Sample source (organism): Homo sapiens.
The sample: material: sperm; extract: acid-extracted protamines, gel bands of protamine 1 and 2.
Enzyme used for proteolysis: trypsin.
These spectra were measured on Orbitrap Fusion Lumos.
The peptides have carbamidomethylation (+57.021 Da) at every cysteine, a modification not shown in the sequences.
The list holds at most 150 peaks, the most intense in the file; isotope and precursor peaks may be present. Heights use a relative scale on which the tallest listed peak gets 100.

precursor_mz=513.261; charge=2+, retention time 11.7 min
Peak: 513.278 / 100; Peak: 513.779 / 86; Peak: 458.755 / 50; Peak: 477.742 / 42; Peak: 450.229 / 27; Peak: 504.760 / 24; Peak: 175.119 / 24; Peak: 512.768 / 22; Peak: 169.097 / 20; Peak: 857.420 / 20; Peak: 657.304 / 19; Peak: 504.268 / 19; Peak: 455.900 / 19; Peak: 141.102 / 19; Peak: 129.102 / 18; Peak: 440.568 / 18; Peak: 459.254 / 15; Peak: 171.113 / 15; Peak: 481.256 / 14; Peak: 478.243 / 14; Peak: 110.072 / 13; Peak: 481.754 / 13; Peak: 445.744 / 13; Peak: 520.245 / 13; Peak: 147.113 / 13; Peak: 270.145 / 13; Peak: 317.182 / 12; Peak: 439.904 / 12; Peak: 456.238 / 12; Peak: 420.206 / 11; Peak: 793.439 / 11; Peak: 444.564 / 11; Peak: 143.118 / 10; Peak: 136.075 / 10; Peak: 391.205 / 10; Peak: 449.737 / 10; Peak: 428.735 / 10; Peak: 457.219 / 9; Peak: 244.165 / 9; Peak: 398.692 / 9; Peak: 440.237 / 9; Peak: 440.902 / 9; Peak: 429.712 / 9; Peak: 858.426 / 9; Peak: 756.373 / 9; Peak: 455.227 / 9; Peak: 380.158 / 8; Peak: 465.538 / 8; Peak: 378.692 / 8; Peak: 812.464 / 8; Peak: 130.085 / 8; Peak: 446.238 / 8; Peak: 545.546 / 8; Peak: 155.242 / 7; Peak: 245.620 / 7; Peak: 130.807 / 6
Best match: APTVHEM[+15.9949]PK (prob. 90%)
Formula: C44H72N12O14S; Explained intensity: 33%; Cleavages seen: 8 of 8; Source protein: Piercer of microtubule wall 1 protein (PIERCE1, Q5BN46); Residues whose order the peaks leave open: none
Annotation:
y1: 147.113
y2: 244.165
y3: 391.205
y4: 520.245
y5: 657.304
y6: 756.373
y6++: 378.692
y7: 857.420
y8++: 477.742
b2: 169.097
b3: 270.145
y1-H2O: 129.102
y1-NH3: 130.085
y7-H2O++: 420.206
y8-CH4SO++: 445.744
a2: 141.102
parent-CH4SO++: 481.256
imm(H): 110.072
y8++ iso1: 478.243
parent-CH4SO++ iso1: 481.754
y7 iso1: 858.426